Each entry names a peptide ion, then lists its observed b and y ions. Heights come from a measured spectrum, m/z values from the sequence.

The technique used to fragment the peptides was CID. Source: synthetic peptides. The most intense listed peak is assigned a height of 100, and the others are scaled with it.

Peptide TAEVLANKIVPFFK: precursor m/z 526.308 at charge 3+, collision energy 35
1) 173.092: 10 b2
2) 269.655: 6 y4(2+)
3) 294.181: 3 y2
4) 302.135: 5 b3
5) 319.189: 3 y5(2+)
6) 375.731: 3 y6(2+)
7) 401.203: 8 b4
8) 414.235: 7 b8(2+)
9) 439.779: 3 y7(2+)
10) 441.250: 9 y3
11) 470.777: 10 b9(2+)
12) 496.800: 22 y8(2+)
13) 514.287: 18 b5
14) 520.311: 4 b10(2+)
15) 532.319: 2 y9(2+)
16) 538.302: 100 y4
17) 585.324: 22 b6
18) 588.861: 16 y10(2+)
19) 637.371: 30 y5
20) 638.395: 28 y11(2+)
21) 702.916: 66 y12(2+)
22) 715.906: 1 b13(2+)
23) 738.435: 8 y13(2+)
24) 750.455: 27 y6
25) 827.462: 7 b8
26) 940.546: 11 b9
27) 1039.615: 1 b10

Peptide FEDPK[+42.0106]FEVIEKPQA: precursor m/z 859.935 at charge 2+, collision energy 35
1) 277.118: 3 b2
2) 315.166: 33 y3
3) 392.145: 7 b3
4) 392.732: 1 y7(2+)
5) 443.261: 32 y4
6) 530.787: 1 y9(2+)
7) 572.304: 30 y5
8) 574.287: 1 b9(2+)
9) 615.840: 2 y10(2+)
10) 659.304: 12 b5
11) 664.366: 100 y11(2+)
12) 685.388: 54 y6
13) 721.880: 25 y12(2+)
14) 751.382: 2 b12(2+)
15) 784.456: 23 y7
16) 786.401: 3 y13(2+)
17) 806.372: 23 b6
18) 815.412: 9 b13(2+)
19) 913.499: 24 y8
20) 935.415: 20 b7
21) 1034.483: 50 b8
22) 1060.567: 16 y9
23) 1147.567: 33 b9
24) 1230.673: 2 y10
25) 1276.610: 35 b10
26) 1327.726: 11 y11
27) 1404.705: 30 b11
28) 1442.753: 7 y12
29) 1501.757: 2 b12

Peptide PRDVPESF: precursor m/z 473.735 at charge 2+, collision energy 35
1) 166.086: 39 y1
2) 234.632: 11 b4(2+)
3) 253.118: 69 y2
4) 254.161: 12 b2
5) 283.158: 3 b5(2+)
6) 347.680: 9 b6(2+)
7) 369.188: 25 b3
8) 382.161: 22 y3
9) 391.196: 88 b7(2+)
10) 425.209: 2 y7(2+)
11) 468.257: 69 b4
12) 479.214: 14 y4
13) 565.309: 7 b5
14) 578.282: 4 y5
15) 693.309: 2 y6
16) 694.352: 100 b6
17) 781.384: 65 b7